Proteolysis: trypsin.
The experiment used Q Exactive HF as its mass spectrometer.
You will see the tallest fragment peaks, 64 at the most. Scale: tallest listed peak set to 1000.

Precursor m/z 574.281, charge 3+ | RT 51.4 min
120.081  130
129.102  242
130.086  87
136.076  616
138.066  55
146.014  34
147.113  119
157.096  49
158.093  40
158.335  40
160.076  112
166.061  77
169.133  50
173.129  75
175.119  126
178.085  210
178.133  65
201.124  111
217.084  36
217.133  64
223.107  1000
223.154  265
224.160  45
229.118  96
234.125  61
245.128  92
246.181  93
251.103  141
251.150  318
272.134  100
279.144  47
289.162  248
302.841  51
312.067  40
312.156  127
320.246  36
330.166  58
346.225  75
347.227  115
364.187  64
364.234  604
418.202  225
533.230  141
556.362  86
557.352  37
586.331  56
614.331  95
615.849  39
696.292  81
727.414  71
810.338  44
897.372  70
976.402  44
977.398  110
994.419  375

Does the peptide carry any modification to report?
The answer is no.

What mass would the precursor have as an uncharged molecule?
From (m/z − 1.00728) × 3 we get 1719.821 Da.

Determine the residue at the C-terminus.
Residue: arginine (R).

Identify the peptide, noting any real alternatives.
SYIIHIPSNYDENR [firm]

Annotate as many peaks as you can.
136.076 Imm-Y | 158.093 y1-NH3 | 175.119 y1 | 223.107 a2 | 223.154 internal IH-CO | 251.103 b2 | 251.150 internal IH | 272.134 y2-NH3 | 289.162 y2 | 364.187 b3 | 364.234 internal IIH | 418.202 y3 | 533.230 y4 | 586.331 a5 | 614.331 b5 | 696.292 y5 | 727.414 b6 | 810.338 y6 | 897.372 y7 | 977.398 y8-NH3 | 994.419 y8

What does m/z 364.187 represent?
That peak, m/z 364.187, is b3: the first 3 residues (SYI), charge 1+.

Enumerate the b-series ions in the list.
b2, b3, b5 and b6.

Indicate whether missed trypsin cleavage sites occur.
Missed sites: 0.

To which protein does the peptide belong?
Probable feruloyl esterase C (IFM53868_09483, A0ABQ1BBK5, Aspergillus udagawae), residues 50 to 63; the same sequence is also encoded elsewhere (other genes: 3).